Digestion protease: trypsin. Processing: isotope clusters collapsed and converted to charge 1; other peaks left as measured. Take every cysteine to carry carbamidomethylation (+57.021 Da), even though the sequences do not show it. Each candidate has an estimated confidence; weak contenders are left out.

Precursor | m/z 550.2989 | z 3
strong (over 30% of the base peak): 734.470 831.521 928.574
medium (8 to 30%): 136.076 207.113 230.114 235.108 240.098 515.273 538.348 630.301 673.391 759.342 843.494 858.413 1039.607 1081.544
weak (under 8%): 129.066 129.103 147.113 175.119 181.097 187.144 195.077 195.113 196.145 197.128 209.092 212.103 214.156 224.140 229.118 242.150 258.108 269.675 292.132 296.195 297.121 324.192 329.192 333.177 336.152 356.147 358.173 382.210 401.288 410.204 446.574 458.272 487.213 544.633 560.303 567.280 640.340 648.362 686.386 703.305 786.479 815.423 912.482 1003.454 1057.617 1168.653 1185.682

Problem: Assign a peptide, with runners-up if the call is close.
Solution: AYTQQEPPPVHLLR
P(correct): 0.99
Next best: none close

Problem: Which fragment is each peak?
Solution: immonium Y 136.08; y1+ 175.12; internal PP 195.11; internal PV 197.13; a2+ 207.11; internal TQ-H2O 212.10; internal TQ 230.11; b2+ 235.11; internal QE-H2O 240.10; internal QE 258.11; y4++ 269.68; b3+ 336.15; internal TQQ 358.17; y3+ 401.29; internal TQQE 487.21; y4+ 538.35; y11-H2O++ 648.36; b6-H2O+ 703.31; y6+ 734.47; y7+ 831.52; y8+ 928.57; y9-H2O+ 1039.61; y9+ 1057.62; y10-NH3+ 1168.65; y10+ 1185.68